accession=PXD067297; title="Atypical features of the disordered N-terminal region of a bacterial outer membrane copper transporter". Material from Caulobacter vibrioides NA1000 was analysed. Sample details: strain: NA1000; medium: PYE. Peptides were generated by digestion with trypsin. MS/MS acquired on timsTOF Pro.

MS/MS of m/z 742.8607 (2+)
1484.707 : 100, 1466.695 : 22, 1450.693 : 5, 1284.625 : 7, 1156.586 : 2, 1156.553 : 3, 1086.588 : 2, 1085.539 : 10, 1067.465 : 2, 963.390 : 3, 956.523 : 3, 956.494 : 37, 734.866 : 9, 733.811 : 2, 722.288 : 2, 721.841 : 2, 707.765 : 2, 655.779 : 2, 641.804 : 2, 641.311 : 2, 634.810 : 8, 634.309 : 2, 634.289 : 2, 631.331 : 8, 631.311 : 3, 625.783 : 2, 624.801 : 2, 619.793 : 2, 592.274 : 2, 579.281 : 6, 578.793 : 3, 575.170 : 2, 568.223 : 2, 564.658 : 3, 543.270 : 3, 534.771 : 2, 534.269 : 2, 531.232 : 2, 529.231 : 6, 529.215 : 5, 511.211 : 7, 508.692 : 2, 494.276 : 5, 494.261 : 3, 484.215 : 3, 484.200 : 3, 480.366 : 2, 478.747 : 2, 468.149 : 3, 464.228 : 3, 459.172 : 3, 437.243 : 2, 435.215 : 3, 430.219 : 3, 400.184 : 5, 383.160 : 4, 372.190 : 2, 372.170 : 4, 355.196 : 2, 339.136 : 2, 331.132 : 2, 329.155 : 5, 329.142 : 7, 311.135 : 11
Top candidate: EAQAEPDLHGVYR - 0.99
Formula: C64H97N19O22; Calculated mass: 1483.7056 Da; Error: +0.9 ppm; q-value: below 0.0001; Observed mass: 1483.707 Da; Order not fixed by the main ion series: E1-A2, D7-L8, V11-R13
Matched peaks: y3 at 437.243, y4 at 494.276, y5 at 631.331, y7 2+ at 430.219, y8 at 956.494, y8 2+ at 478.747, y9 at 1085.539, y9 2+ at 543.270, y10 at 1156.586, y10 2+ at 578.793, y11 at 1284.625, b3 at 329.142, b4 at 400.184, b5 at 529.231, y9-H2O 2+ at 534.269, y11-NH3 2+ at 634.309, b3-H2O at 311.135, b4-NH3 at 383.160, b5-H2O at 511.211, a4 at 372.190, parent at 1484.707, y9-H2O 2+ iso1 at 534.771